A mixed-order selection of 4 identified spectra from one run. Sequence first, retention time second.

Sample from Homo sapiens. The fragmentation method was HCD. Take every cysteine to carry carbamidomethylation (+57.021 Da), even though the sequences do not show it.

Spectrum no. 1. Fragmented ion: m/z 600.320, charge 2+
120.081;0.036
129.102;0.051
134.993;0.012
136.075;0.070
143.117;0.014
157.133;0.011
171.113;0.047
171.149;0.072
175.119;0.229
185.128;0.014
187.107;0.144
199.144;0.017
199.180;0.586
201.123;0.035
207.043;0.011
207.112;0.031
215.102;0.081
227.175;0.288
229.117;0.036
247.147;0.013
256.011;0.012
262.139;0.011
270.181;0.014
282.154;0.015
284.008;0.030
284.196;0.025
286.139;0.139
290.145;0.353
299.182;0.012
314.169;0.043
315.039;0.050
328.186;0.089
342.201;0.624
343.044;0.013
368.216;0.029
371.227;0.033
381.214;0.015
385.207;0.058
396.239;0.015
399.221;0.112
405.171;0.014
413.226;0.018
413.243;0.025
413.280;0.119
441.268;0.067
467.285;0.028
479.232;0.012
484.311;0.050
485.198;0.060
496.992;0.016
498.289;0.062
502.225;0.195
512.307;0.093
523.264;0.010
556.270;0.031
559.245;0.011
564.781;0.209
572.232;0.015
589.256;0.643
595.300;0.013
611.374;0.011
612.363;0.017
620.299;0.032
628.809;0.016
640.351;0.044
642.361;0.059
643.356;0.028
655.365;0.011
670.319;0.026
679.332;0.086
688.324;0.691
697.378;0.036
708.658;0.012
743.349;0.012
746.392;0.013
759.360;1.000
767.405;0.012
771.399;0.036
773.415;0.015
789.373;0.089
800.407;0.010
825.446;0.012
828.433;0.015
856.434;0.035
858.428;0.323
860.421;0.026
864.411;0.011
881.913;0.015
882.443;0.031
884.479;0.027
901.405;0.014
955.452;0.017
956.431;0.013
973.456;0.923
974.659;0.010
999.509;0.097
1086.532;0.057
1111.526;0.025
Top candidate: LLDVAVSPDDR
Confidence: 0.90
Runners-up: none
Fragment ions: 143.12 is int VA-CO; 171.11 is int VA; 175.12 is y1; 187.11 is int VS; 199.18 is a2; 201.12 is int LD-CO; 215.10 is int DV; 227.18 is b2; 229.12 is int LD; 270.18 is int VAV; 286.14 is int DVA; 290.15 is y2; 328.19 is int LDV; 342.20 is b3; 385.21 is int DVAV; 399.22 is int LDVA; 405.17 is y3; 441.27 is b4; 484.31 is a5; 485.20 is y4-NH3; 502.23 is y4; 512.31 is b5; 572.23 is y5-NH3; 589.26 is y5; 611.37 is b6; 670.32 is y6-H2O; 688.32 is y6; 759.36 is y7; 858.43 is y8; 955.45 is y9-H2O; 956.43 is y9-NH3; 973.46 is y9; 1086.53 is y10
RT: 36.7 min

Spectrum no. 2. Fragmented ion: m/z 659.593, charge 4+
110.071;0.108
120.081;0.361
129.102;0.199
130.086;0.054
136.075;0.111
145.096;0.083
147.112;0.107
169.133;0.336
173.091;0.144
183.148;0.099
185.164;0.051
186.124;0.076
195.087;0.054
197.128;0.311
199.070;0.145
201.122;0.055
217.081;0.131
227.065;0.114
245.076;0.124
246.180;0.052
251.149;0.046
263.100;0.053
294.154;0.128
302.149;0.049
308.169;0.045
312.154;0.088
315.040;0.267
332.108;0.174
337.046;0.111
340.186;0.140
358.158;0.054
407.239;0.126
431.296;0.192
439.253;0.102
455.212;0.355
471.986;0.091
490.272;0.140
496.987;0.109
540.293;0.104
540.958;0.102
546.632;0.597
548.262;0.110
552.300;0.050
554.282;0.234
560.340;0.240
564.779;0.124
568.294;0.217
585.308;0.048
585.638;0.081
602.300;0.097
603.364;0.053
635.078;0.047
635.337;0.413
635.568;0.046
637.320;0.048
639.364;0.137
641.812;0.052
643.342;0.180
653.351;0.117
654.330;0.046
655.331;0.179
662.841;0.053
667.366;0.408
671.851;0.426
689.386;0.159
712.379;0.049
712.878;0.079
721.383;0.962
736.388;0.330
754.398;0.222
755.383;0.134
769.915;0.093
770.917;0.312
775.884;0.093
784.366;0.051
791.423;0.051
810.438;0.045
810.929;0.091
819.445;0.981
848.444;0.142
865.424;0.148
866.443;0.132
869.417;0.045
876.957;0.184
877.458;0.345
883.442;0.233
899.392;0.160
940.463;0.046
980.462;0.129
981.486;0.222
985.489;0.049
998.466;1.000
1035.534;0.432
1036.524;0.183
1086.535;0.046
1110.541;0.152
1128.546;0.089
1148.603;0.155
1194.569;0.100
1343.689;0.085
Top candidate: VPLEDLSEDPVVGHLGTSTEEGKKV
Confidence: 0.90
Runners-up: PVLEDLSEDPVVGHLGTSTEEGKKV (confidence 0.10)
Two adjacent residues could be the other way round.
Fragment ions under the best match: 110.07 is Imm-H; 169.13 is a2; 186.12 is int GK; 195.09 is int GH; 197.13 is b2; 199.07 is int SE-H2O; 201.12 is int LS; 217.08 is int SE; 227.07 is int ED-H2O; 245.08 is int ED; 246.18 is y2; 251.15 is int HL; 294.15 is int VGH; 308.17 is int GHL; 312.15 is int DPV; 332.11 is int SED; 340.19 is int PLE; 358.16 is int LED; 407.24 is int VGHL; 431.30 is y4; 439.25 is b4; 455.21 is int PLED; 546.63 is y16 3+; 554.28 is b5; 560.34 is y5; 568.29 is int PLEDL; 603.36 is int PVVGHL; 643.34 is y12 2+; 655.33 is prec-NH3 4+; 662.84 is y13-H2O 2+; 667.37 is b6; 671.85 is y13 2+; 689.39 is y6; 712.38 is y14-H2O 2+; 712.88 is y14-NH3 2+; 721.38 is y14 2+; 736.39 is b7-H2O; 754.40 is b7; 770.92 is y15 2+; 810.44 is y16-H2O 2+; 810.93 is y16-NH3 2+; 819.45 is y16 2+; 865.42 is b8-H2O; 876.96 is y17 2+; 877.46 is y8; 883.44 is b8; 980.46 is b9-H2O; 998.47 is b9; 1035.53 is y10; 1148.60 is y11
RT: 42.2 min

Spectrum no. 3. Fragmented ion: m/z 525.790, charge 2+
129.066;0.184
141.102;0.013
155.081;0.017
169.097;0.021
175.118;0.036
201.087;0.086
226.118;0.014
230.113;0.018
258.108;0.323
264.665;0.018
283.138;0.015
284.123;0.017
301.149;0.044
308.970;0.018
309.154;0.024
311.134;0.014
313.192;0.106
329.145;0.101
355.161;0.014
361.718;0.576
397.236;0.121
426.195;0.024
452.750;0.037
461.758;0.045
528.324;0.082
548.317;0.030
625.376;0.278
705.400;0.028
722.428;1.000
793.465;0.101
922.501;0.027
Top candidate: GAEAPPPQKR
Confidence: 0.99
Runners-up: none
Fragment ions: 129.07 is b2; 141.10 is int AP-CO; 169.10 is int AP; 175.12 is y1; 201.09 is int AE; 226.12 is int PQ; 230.11 is a3; 258.11 is b3; 301.15 is a4; 311.13 is b4-H2O; 313.19 is y5 2+; 329.15 is b4; 361.72 is y6 2+; 397.24 is y7 2+; 426.20 is b5; 452.75 is y8-H2O 2+; 461.76 is y8 2+; 528.32 is y4; 548.32 is int PPPQK; 625.38 is y5; 705.40 is y6-NH3; 722.43 is y6; 793.47 is y7; 922.50 is y8
RT: 22.3 min

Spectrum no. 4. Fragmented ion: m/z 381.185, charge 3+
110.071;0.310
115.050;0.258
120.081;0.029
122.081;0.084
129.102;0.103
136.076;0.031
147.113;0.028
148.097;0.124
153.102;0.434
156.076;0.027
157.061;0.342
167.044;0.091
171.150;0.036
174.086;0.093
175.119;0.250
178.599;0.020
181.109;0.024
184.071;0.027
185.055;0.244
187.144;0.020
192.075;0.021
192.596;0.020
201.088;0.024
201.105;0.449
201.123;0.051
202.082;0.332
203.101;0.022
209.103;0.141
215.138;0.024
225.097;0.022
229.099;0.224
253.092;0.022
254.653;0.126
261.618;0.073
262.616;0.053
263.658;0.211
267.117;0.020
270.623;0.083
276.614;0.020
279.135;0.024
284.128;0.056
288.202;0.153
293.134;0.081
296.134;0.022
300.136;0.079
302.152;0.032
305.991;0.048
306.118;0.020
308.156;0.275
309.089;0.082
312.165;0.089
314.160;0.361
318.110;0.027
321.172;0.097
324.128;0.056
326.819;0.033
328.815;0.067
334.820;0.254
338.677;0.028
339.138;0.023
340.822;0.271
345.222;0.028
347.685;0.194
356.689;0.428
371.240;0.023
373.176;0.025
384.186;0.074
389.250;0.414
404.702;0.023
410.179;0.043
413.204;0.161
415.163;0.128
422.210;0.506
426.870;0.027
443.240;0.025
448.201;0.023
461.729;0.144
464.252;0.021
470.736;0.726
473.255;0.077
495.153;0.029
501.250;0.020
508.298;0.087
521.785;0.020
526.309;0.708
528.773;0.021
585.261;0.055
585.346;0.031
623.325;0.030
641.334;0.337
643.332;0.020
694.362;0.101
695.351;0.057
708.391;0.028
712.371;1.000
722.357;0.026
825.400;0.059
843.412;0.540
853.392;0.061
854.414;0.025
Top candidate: SNPMADHTLR
Confidence: 0.99
Runners-up: none
Fragment ions: 110.07 is Imm-H; 174.09 is a2; 175.12 is y1; 184.07 is b2-H2O; 185.06 is b2-NH3; 187.14 is int TL-CO; 201.11 is int PM-CO; 202.08 is b2; 215.14 is int TL; 225.10 is int DH-CO; 229.10 is int PM; 253.09 is int DH; 254.65 is y4-H2O 2+; 263.66 is y4 2+; 288.20 is y2; 300.14 is int PMA; 312.17 is y5-H2O 2+; 314.16 is y8 3+; 318.11 is int MAD; 321.17 is y5 2+; 324.13 is int ADH; 347.69 is y6-H2O 2+; 356.69 is y6 2+; 371.24 is y3-H2O; 389.25 is y3; 413.20 is y7-H2O 2+; 415.16 is int PMAD; 422.21 is y7 2+; 461.73 is y8-H2O 2+; 470.74 is y8 2+; 508.30 is y4-H2O; 526.31 is y4; 623.33 is y5-H2O; 641.33 is y5; 694.36 is y6-H2O; 695.35 is y6-NH3; 712.37 is y6; 825.40 is y7-H2O; 843.41 is y7
RT: 27.2 min